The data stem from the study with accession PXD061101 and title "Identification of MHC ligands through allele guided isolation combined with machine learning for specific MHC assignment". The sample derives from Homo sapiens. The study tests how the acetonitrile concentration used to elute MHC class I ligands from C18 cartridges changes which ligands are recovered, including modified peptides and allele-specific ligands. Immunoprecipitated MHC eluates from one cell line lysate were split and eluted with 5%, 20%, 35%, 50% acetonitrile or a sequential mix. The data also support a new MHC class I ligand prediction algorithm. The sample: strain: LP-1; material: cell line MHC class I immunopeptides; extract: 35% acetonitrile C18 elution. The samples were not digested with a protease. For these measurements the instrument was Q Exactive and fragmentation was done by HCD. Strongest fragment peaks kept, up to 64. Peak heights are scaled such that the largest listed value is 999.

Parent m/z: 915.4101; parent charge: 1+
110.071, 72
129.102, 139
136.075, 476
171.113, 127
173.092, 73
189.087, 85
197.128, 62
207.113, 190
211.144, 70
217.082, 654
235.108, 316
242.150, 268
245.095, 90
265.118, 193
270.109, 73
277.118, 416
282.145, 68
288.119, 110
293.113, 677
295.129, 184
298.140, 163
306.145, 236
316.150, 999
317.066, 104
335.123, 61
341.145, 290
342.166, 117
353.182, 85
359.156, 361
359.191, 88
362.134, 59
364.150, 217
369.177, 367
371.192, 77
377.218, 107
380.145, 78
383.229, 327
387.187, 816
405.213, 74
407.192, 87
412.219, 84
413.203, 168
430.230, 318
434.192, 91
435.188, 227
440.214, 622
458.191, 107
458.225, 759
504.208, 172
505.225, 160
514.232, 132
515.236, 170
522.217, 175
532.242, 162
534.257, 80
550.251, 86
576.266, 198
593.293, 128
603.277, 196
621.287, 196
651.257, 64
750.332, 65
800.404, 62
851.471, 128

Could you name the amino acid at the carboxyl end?
F = phenylalanine.

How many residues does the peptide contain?
8 residues.

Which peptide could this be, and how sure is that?
SEVAAYEF
Match probability: 0.98
Next best: -

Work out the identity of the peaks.
295.129: y2
458.191: y3
217.082: b2
316.150: b3
387.187: b4
458.225: b5
621.287: b6
750.332: b7
277.118: y2-H2O
369.177: b4-H2O
440.214: b5-H2O
603.277: b6-H2O
189.087: a2
359.191: a4
430.230: a5
593.293: a6
171.113: VA internal
207.113: AY-CO internal
235.108: AY internal
242.150: VAA internal
265.118: YE-CO internal
293.113: YE internal
306.145: AAY internal
364.150: AYE internal
371.192: EVAA internal
405.213: VAAY internal
435.188: AAYE internal
136.075: immonium Y

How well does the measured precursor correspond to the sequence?
Against the calculated m/z of 915.4094, the error is +0.7 ppm.

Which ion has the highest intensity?
Ion b3 is the peak at m/z 316.150: the first 3 residues (SEV), charge 1+.

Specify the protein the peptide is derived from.
Developmentally-regulated GTP-binding protein 1 (DRG1, Q9Y295), residues 89 to 96.

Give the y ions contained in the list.
y2 and y3.